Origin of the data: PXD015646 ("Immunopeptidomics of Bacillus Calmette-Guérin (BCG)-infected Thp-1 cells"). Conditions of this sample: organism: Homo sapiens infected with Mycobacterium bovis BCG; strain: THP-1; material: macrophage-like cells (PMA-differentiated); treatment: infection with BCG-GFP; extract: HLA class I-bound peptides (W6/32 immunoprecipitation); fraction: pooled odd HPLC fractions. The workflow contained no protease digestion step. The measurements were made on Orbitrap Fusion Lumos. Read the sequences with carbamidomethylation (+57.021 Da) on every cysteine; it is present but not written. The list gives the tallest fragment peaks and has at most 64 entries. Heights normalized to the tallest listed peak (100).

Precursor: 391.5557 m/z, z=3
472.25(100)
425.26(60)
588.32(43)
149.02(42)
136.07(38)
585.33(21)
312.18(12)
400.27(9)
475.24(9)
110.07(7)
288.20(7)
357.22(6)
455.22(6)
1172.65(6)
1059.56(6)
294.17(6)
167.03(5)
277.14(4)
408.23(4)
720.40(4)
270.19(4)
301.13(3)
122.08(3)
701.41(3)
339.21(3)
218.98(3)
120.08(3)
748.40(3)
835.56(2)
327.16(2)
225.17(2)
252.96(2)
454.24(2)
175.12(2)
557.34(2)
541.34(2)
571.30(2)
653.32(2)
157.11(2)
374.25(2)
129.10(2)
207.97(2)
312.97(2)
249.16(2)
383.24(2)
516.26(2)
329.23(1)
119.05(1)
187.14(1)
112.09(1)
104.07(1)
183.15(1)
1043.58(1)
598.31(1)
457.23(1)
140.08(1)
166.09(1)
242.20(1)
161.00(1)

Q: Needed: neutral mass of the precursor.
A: 1171.645 Da [(m/z − 1.00728) × 3].

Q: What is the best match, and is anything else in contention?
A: {"RLSDLYHRL": "firm"}

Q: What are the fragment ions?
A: 110.07 is Imm-H, 112.09 is Imm-R-17, 136.07 is Imm-Y, 242.20 is a2, 270.19 is b2, 288.20 is y2, 294.17 is internal-HR, 301.13 is internal-YH, 329.23 is a3, 339.21 is b3-18, 357.22 is b3, 408.23 is y3-17, 425.26 is y3, 454.24 is b4-18, 455.22 is b4-17, 457.23 is internal-YHR, 472.25 is b4, 557.34 is a5, 571.30 is y4-17, 585.33 is b5, 588.32 is y4, 701.41 is y5, 720.40 is a6, 748.40 is b6, 1172.65 is p

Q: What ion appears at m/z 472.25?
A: The ion at m/z 472.25 is b4, corresponding to the first 4 residues (RLSD), charge 1+.